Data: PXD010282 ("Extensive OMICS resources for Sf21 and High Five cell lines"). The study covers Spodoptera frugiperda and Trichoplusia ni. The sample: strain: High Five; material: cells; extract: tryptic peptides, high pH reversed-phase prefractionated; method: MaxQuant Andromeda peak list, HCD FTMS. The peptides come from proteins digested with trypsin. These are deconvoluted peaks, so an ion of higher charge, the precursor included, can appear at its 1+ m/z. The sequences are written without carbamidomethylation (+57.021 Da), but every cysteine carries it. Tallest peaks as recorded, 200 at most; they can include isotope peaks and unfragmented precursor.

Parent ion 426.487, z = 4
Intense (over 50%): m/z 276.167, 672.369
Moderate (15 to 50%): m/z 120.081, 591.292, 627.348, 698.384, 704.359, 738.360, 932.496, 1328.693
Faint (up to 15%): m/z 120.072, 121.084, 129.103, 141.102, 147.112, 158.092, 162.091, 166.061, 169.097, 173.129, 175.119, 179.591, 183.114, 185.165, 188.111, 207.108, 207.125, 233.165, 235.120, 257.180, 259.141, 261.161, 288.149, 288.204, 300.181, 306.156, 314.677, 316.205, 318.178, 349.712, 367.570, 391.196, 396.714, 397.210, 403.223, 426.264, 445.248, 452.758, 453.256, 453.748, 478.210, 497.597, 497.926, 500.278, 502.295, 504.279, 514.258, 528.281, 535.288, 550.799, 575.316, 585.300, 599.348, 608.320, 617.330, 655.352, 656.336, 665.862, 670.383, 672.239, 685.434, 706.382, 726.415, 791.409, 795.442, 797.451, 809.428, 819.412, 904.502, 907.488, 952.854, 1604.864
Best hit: VLREEVAPHPALDTR - confident, 99%
Modified residues: none | Calculated monoisotopic mass: 1701.9162 Da | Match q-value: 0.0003 | Measured neutral mass: 1701.919 Da | Order taken from the database: R3-E5
Annotated peaks: internal AP-CO at 141.102; y1-NH3 at 158.092; internal AP at 169.097; y1 at 175.119; a2 at 185.165; internal PH-CO at 207.125; internal PH at 235.120; y2-NH3 at 259.141; y2 at 276.167; internal APH at 306.156; y3 at 391.196; internal EVAP at 397.210; y8^2 at 453.748; y13^3 at 497.597; y4 at 504.279; internal LREE at 528.281; y14^3 at 535.288; y5 at 575.316; a5 at 599.348; b5 at 627.348; y6 at 672.369; b6 at 726.415; b7 at 797.451; y7 at 809.428